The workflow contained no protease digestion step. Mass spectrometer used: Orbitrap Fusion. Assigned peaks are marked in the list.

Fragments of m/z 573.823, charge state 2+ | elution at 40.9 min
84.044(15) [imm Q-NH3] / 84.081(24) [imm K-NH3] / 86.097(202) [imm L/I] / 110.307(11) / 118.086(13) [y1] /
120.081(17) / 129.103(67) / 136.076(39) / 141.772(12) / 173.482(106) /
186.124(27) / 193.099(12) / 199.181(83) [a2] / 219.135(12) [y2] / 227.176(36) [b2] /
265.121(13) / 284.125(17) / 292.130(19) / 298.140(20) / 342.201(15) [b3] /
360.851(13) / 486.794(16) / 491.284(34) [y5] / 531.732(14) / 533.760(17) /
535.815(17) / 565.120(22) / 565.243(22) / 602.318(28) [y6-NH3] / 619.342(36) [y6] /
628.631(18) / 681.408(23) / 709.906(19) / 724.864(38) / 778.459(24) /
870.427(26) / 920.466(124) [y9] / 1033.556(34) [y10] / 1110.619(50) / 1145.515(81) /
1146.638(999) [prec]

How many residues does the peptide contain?
The peptide has 11 residues.

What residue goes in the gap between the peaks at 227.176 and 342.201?
The difference is 115.025, which corresponds to aspartate (D), residue mass 115.027.

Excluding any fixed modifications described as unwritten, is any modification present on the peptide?
No, nothing to report.

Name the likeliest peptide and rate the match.
* ILDSVQGKSTV	0.99

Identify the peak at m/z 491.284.
Ion y5 is the peak at m/z 491.284: the last 5 residues (GKSTV), charge 1+.

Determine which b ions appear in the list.
b2 and b3.

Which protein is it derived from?
Shugoshin 2 (SGO2, Q562F6), residues 1099 to 1109.

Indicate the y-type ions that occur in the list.
y1, y2, y5, y6, y9 and y10.